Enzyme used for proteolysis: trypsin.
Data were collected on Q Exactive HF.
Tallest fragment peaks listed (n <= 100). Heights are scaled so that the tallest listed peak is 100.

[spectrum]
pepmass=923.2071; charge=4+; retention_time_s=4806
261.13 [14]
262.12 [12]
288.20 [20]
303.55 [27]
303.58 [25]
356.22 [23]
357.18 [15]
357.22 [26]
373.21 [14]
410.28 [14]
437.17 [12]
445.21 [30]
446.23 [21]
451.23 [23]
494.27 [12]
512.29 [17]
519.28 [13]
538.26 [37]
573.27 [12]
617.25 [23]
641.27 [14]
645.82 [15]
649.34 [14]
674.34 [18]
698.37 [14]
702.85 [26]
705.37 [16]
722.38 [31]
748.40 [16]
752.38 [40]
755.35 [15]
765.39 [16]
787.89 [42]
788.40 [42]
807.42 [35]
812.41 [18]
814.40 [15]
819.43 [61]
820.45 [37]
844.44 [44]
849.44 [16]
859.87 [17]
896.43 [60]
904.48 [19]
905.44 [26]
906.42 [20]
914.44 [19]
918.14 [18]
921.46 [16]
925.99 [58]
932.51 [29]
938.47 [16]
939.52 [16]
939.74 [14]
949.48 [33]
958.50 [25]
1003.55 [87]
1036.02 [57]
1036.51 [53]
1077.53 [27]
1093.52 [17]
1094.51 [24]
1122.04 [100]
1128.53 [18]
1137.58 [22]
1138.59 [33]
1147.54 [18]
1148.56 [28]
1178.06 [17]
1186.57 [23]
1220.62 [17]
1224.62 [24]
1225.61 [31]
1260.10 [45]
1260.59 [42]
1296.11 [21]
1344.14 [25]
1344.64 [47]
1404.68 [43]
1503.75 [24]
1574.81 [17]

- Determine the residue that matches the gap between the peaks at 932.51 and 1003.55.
  Measured gap 71.04 versus residue mass 71.04: a match to alanine (A).

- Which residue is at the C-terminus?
  Residue: arginine (R).

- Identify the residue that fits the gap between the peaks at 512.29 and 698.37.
  The difference is 186.08, which corresponds to tryptophan (W), residue mass 186.08.

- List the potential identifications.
  LAPGPQASPLAPAFEGDGYYLAVGGAAAQHNWSHIR (high, 99%)

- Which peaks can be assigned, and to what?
  288.20 y2 | 445.21 int(PAFE) | 451.23 int(PGPQA) | 512.29 y4 | 538.26 int(PGPQAS) | 645.82 y11^2+ | 674.34 y12^2+ | 698.37 y5 | 702.85 y13^2+ | 705.37 b8-NH3 | 722.38 b8 | 752.38 y14^2+ | 787.89 y15^2+ | 812.41 y6 | 819.43 b9 | 844.44 y16^2+ | 896.43 y25^3+ | 925.99 y17^2+ | 932.51 b10 | 949.48 y7 | 1003.55 b11 | 1036.02 y19^2+ | 1077.53 y8 | 1093.52 y20^2+ | 1122.04 y21^2+ | 1148.56 y9 | 1178.06 y22-NH3^2+ | 1186.57 y22^2+ | 1260.10 y23^2+ | 1344.14 y25^2+ | 1344.64 y25^2+ isotope | 1404.68 y13 | 1503.75 y14 | 1574.81 y15